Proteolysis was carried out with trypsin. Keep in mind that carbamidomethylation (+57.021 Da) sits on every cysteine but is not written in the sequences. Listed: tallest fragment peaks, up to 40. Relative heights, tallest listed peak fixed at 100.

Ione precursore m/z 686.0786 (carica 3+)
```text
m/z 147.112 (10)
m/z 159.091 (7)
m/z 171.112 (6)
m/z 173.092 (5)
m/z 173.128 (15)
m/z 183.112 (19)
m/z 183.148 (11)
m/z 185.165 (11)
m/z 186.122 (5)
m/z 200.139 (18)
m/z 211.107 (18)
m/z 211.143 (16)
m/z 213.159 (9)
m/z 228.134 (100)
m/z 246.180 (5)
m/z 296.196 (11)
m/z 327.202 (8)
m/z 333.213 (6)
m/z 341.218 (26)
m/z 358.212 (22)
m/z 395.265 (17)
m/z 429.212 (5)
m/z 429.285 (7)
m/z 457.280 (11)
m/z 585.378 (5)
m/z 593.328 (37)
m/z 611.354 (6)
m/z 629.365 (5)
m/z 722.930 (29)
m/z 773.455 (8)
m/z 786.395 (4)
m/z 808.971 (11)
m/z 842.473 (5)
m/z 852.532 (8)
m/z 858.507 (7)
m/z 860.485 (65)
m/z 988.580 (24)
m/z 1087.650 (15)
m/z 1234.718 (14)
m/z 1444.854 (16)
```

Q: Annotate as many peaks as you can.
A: 147.112 -> y1, 246.180 -> y2, 333.213 -> y3, 593.328 -> y5, 860.485 -> y8, 988.580 -> y9, 1087.650 -> y10, 1234.718 -> y11, 1444.854 -> y13, 722.930 -> y13^2, 773.455 -> y14^2, 808.971 -> y15^2, 858.507 -> y16^2, 228.134 -> b2, 341.218 -> b3, 842.473 -> y8-18, 211.107 -> b2-17, 200.139 -> a2, 171.112 -> internal-VA, 173.092 -> internal-AT, 183.148 -> internal-PL-28, 185.165 -> internal-LV-28, 211.143 -> internal-PL, 213.159 -> internal-LV, 327.202 -> internal-NLV, 358.212 -> internal-PLF, 457.280 -> internal-PLFV, 585.378 -> internal-PLFVK

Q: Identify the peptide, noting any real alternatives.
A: LNLVATPLFVKPGIPYSVK
Conf.: very high, 99%

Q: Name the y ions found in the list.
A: y1, y2, y3, y5, y8, y9, y10, y11, y13, y14, y15 and y16.

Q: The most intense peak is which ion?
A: The m/z 228.134 peak is b2, meaning the first 2 residues (LN), charge 1+.

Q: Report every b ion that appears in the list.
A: b2 and b3.